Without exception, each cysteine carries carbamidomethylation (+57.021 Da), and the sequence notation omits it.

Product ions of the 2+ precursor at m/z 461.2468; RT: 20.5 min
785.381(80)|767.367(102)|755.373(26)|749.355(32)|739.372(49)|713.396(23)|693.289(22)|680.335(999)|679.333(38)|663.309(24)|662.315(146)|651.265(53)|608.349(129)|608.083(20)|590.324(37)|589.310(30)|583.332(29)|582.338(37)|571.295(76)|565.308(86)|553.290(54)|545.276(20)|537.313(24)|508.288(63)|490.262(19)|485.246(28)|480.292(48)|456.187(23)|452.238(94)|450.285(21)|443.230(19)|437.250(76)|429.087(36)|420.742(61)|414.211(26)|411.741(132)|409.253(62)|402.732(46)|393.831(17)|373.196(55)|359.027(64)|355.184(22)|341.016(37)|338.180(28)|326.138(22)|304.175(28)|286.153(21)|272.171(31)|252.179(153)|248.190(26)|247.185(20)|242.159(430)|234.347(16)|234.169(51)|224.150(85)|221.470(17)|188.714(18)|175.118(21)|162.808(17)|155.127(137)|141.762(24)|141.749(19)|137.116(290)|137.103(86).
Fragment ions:
680.335 → b(7)
242.159 → y(2)
137.116 → y(1)-H2O
155.127 → y(1)
767.367 → b(8)
452.238 → precursor-H2O 2+
565.308 → b(6)
224.150 → y(2)-H2O
437.250 → b(4)
508.288 → b(5)
409.253 → a(4)
739.372 → a(8)
480.292 → a(5)
749.355 → b(8)-H2O
485.246 → y(5)
338.180 → b(3)
414.211 → y(4)
755.373 → y(8)
663.309 → b(7)-NH3
537.313 → a(6)
Proposed peptide: R[Label:13C(6)15N(4)]GNVAGDSK[Label:13C(6)15N(2)]
Conf.: high, 99%
Other contenders: none
Elemental formula: C23[13C]12H62N8[15N]6O14 | Monoisotopic mass: 920.4795 Da | Explained intensity: 59% | Bond coverage: 7 of 8 | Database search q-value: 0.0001 | Observed mass: 920.479 Da

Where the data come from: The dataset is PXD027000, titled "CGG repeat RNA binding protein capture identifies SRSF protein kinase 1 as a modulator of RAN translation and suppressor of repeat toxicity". The sample derives from Homo sapiens. The study captures proteins bound to CGG repeat RNA inside cells to find regulators of repeat-associated non-AUG (RAN) translation in FXTAS. HEK293T cells were SILAC-labelled, with light cells expressing a PP7-tagged AUG-nLuc control RNA, medium cells a CGG100 repeat RNA and heavy cells a GGGGCC70 repeat RNA. Tagged RNAs were pulled down via FLAG-tagged PP7 coat protein under basal conditions or after thapsigargin-induced stress, in two independent experiments. The sample: strain: HEK293T; material: cells; extract: FLAG pull-down of PP7-tagged RNA. Digest: trypsin. Spectra were acquired by HCD fragmentation; the instrument was Orbitrap Fusion.